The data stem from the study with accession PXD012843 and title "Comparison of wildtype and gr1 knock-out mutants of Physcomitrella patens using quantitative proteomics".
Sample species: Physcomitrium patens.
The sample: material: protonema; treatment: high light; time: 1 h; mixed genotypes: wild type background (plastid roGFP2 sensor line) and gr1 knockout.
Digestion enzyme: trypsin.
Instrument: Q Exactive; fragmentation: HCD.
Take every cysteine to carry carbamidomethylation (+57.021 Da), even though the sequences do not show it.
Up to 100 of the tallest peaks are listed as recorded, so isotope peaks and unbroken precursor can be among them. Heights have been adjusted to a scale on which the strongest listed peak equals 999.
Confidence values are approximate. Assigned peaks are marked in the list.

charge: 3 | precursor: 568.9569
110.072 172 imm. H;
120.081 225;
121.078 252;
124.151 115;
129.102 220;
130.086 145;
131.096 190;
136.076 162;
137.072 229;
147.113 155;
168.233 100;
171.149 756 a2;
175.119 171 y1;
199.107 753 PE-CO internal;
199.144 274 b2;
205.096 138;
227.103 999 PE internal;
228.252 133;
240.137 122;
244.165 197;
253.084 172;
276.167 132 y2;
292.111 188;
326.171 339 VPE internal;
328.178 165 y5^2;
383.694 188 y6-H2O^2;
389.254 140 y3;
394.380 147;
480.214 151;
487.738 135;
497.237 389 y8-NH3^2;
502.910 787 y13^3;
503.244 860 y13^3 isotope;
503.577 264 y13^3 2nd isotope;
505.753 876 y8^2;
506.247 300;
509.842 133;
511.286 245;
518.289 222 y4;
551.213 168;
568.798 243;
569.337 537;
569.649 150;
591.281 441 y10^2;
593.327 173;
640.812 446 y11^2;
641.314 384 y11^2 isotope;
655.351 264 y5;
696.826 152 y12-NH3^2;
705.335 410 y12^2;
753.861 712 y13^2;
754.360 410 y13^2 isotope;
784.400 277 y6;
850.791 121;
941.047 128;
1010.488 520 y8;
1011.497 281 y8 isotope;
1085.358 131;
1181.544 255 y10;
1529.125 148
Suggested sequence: VVPEVGNPEEHELTR, probability 99%
Modifications: none | Chemical formula: C73H117N21O26 | Mass error: +0.6 ppm | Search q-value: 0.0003 | Source protein: methionine--tRNA ligase (LOC112290506, A9SRC9) | Residues: 436-450 | Organism: Physcomitrium patens | Measured neutral mass: 1703.849 Da